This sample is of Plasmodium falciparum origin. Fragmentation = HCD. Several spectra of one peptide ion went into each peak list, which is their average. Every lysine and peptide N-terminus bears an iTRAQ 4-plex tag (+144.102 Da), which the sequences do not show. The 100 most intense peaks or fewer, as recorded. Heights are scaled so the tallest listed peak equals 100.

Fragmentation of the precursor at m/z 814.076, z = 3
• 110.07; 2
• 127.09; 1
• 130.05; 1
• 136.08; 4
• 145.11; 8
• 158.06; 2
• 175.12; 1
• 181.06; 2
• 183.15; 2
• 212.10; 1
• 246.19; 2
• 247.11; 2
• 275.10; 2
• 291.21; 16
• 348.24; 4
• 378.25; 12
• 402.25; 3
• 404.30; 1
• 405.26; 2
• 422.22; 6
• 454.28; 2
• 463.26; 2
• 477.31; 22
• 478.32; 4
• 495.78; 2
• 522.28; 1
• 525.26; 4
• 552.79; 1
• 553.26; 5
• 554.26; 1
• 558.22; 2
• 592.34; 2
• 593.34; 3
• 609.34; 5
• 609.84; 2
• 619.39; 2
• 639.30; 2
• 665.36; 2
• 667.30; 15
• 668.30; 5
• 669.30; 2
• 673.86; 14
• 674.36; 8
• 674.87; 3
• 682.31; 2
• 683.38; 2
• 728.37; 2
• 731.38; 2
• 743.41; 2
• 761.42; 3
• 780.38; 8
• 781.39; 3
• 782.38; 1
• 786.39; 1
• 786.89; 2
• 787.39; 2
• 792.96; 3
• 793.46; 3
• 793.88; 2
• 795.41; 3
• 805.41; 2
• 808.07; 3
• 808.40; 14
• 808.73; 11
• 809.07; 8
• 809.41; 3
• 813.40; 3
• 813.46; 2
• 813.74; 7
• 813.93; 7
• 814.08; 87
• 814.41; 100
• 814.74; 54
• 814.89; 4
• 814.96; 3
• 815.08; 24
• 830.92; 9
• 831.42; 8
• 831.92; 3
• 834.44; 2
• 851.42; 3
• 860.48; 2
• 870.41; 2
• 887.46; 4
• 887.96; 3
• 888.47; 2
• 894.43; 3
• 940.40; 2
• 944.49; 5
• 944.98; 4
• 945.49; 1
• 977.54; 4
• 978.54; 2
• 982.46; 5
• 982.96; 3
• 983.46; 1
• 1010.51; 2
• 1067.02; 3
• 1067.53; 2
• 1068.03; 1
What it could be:
1) YNMNIAQDEINRQNDVSK 99%
Formula: C96[13C]6H166N30[15N]2O35S
Calculated mass: 2439.2056 Da
Share of listed intensity explained: 84%
Backbone bonds with an ion: 16 of 17
Ion assignments: 291.21 y1; 378.25 y2; 477.31 y3; 592.34 y4; 834.44 y6; 495.78 y7++; 552.79 y8++; 609.34 y9++; 673.86 y10++; 731.38 y11++; 795.41 y12++; 830.92 y13++; 887.46 y14++; 944.49 y15++; 1067.02 y17++; 422.22 b2; 553.26 b3; 667.30 b4; 780.38 b5; 851.42 b6; 982.46 b15++; 786.39 y12-H2O++; 786.89 y12-NH3++; 525.26 a3; 639.30 a4; 808.07 parent-H2O+++; 808.40 parent-NH3+++; 814.08 parent+++; 136.08 immonium Y; 145.11 intact tag; 478.32 y3 isotope; 554.26 b3 isotope; 609.84 y9++ isotope; 668.30 b4 isotope; 669.30 b4 2nd isotope; 674.36 y10++ isotope; 674.87 y10++ 2nd isotope; 781.39 b5 isotope; 782.38 b5 2nd isotope; 787.39 y12-NH3++ isotope; 808.73 parent-NH3+++ isotope; 809.07 parent-NH3+++ 2nd isotope; 809.41 parent-NH3+++ 3rd isotope; 814.41 parent+++ isotope; 814.74 parent+++ 2nd isotope; 815.08 parent+++ 3rd isotope; 831.42 y13++ isotope; 831.92 y13++ 2nd isotope; 887.96 y14++ isotope; 888.47 y14++ 2nd isotope; 944.98 y15++ isotope; 945.49 y15++ 2nd isotope; 982.96 b15++ isotope; 983.46 b15++ 2nd isotope; 1067.53 y17++ isotope; 1068.03 y17++ 2nd isotope